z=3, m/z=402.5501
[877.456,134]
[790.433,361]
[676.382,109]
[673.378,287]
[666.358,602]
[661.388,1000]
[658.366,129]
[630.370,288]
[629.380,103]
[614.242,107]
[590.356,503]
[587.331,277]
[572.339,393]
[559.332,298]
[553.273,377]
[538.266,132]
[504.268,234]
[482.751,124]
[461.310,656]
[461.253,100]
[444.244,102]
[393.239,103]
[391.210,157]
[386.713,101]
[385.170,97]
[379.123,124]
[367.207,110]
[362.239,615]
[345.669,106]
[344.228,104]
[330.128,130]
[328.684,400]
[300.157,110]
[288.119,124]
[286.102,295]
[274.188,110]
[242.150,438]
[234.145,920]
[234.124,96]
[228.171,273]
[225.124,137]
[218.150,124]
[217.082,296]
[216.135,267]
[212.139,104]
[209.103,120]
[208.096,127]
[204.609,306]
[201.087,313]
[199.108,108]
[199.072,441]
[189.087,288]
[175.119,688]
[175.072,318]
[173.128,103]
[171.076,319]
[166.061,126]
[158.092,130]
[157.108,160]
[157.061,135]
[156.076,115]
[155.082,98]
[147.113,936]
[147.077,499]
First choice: LQSSEAEVKSK (0.99)
PTMs: none; Molecular formula: C50H88N14O20; Precursor error: -1.2 ppm; Explained intensity: 58%; Residues the ladder does not order: L1-Q2
Fragment ions:
[877.456,134] y8
[790.433,361] y7
[676.382,109] ?
[673.378,287] ?
[666.358,602] ?
[661.388,1000] y6
[658.366,129] ?
[630.370,288] ?
[629.380,103] ?
[614.242,107] ?
[590.356,503] y5
[587.331,277] ?
[572.339,393] y5-H2O
[559.332,298] ?
[553.273,377] ?
[538.266,132] y10-NH3^2
[504.268,234] ?
[482.751,124] y9^2
[461.310,656] y4
[461.253,100] ?
[444.244,102] int. EVKS
[393.239,103] ?
[391.210,157] ?
[386.713,101] y7-H2O^2
[385.170,97] ?
[379.123,124] ?
[367.207,110] ?
[362.239,615] y3
[345.669,106] ?
[344.228,104] y3-H2O
[330.128,130] int. EAE
[328.684,400] ?
[300.157,110] int. AEV
[288.119,124] int. SEA
[286.102,295] ?
[274.188,110] ?
[242.150,438] b2
[234.145,920] y2
[234.124,96] ?
[228.171,273] int. VK
[225.124,137] b2-NH3
[218.150,124] ?
[217.082,296] int. SE
[216.135,267] y2-H2O
[212.139,104] ?
[209.103,120] ?
[208.096,127] ?
[204.609,306] ?
[201.087,313] int. EA
[199.108,108] ?
[199.072,441] int. SE-H2O
[189.087,288] int. SE-CO
[175.119,688] ?
[175.072,318] int. SS
[173.128,103] ?
[171.076,319] ?
[166.061,126] ?
[158.092,130] ?
[157.108,160] ?
[157.061,135] int. SS-H2O
[156.076,115] ?
[155.082,98] ?
[147.113,936] y1
[147.077,499] int. SS-CO

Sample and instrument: Taxonomy: Equus caballus. Protease for the digest: trypsin. Peptide fragmentation: HCD.